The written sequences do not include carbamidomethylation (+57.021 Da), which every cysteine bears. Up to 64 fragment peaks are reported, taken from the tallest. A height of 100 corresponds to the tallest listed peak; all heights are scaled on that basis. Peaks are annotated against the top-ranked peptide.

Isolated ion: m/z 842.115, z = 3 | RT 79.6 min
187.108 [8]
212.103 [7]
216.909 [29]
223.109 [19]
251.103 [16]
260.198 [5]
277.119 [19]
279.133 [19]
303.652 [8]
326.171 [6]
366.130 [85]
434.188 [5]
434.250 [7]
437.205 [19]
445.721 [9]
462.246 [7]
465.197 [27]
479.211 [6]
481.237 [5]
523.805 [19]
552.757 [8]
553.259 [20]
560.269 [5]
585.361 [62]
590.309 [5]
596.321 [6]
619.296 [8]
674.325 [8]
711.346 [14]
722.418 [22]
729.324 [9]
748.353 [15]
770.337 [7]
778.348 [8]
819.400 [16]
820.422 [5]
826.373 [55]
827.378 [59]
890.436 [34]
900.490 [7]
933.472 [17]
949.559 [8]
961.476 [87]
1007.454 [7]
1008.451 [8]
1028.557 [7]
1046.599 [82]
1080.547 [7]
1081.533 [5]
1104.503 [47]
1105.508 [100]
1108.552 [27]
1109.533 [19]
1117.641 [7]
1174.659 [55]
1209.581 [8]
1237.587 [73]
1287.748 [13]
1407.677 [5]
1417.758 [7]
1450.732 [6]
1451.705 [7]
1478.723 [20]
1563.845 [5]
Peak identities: 961.476 b9; 1046.599 y9; 1237.587 b11; 585.361 y5; 1174.659 y11; 890.436 b8; 1108.552 b10; 722.418 y6; 1478.723 b14; 523.805 y9++; 437.205 b8-NH3++; 277.119 int FE; 819.400 b7; 748.353 b6; 1287.748 y12; 445.721 b8++; 949.559 y8; 619.296 b11++; 674.325 int PNLHPD; 462.246 int PNLH; 1117.641 y10; 212.103 int PN; 1080.547 a10; 326.171 int PDL; 1450.732 a14; 1563.845 y14; 1407.677 b13; 260.198 y2; 481.237 b9++
Possible peptides: {"IREYGEAAAFEIGAPNLHPDLIK": 0.99}
Modifications: none
Theoretical neutral mass: 2523.3122 Da
Matched intensity: 49%
Cleavages seen: 13 of 22
Taxon: Streptococcus mutans
Neutral mass: 2523.323 Da
Residues whose order the peaks leave open: I1-E6, N16-L17, P19-L21, I22-K23

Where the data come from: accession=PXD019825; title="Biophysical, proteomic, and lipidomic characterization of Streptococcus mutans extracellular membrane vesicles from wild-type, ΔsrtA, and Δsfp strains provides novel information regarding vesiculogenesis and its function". Taxon: Streptococcus mutans serotype C. Experimental condition: material: cytoplasmic membrane; medium: Terleckyj defined medium; genotype: srtA deletion. Cleaved with trypsin. The peptides were measured on Q Exactive HF.